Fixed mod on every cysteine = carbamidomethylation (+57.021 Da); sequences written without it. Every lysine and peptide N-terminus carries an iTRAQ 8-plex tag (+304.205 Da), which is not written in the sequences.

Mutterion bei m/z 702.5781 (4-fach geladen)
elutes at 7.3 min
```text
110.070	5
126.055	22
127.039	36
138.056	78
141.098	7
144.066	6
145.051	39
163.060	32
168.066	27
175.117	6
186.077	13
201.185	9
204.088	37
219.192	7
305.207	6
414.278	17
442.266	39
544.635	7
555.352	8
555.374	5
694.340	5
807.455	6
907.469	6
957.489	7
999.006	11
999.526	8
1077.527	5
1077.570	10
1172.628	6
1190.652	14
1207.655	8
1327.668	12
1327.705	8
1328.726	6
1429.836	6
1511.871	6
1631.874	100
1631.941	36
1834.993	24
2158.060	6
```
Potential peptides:
  HIGINVN[+1378.4757]TTR, probability 90%
Modifications: an N-glycan of composition HexNAc2Hex6 on N7
Chemical formula: C106[13C]7H191N22[15N]O58
Error: -2.7 ppm
Matched intensity: 54%
Bonds covered: 3 of 9
Organism: Arachis hypogaea
Precursor neutral mass: 2806.283 Da
Order taken from the database: G3-T9
Peak identities: 110.070 immonium H; 138.056 HexNAc fragment oxonium; 144.066 HexNAc fragment oxonium; 168.066 HexNAc-2H2O oxonium; 175.117 y1; 186.077 HexNAc-H2O oxonium; 204.088 HexNAc oxonium; 414.278 a1; 442.266 b1; 544.635 Y1^3; 555.352 b2; 999.006 Y3^2; 1631.874 Y1; 1834.993 Y2

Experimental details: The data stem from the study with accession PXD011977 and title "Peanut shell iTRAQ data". The sample was obtained from Arachis hypogaea. Recorded for this sample: run type: fraction series; material: shell; extract: high-pH reversed-phase peptide fraction; itraq channels: mixed treatment conditions. The digesting enzyme was trypsin. Acquisition instrument: TripleTOF 5600.